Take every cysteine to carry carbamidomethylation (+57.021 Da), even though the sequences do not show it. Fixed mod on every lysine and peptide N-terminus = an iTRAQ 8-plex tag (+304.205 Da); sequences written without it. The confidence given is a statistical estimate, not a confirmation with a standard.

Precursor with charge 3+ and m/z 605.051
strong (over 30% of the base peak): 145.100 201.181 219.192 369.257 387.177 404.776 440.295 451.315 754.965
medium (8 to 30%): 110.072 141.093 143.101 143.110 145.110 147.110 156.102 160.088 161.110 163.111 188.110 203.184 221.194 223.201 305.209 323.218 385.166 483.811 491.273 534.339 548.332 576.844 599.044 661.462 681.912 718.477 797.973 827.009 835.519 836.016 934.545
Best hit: KDGSVGPLK
Confidence in the match: probable
Formula: C60[13C]21H141N20[15N]3O22
Monoisotopic mass: 1812.1237 Da
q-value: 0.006
Protein: tRNA (cytosine(34)-C(5))-methyltransferase (C7M84_023364, A0A3R7PE78)
Residues: 288-296
Organism: Penaeus vannamei
Stretches of unproven order: D2-V5, P7-L8
Peak identities: [(369.257, "b1++"), (451.315, "y1"), (576.844, "b6++"), (305.209, "whole tag"), (548.332, "b5++"), (718.477, "y4"), (661.462, "y3"), (835.519, "b2-NH3"), (681.912, "b8++"), (599.044, "parent-H2O+++")]

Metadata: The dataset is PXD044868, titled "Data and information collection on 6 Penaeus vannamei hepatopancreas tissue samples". The sample was obtained from Penaeus vannamei. Sample conditions: material: hepatopancreas; treatment: white spot syndrome virus infection; time: 12 h post infection. Protein cleavage by trypsin. Instrument = Q Exactive HF.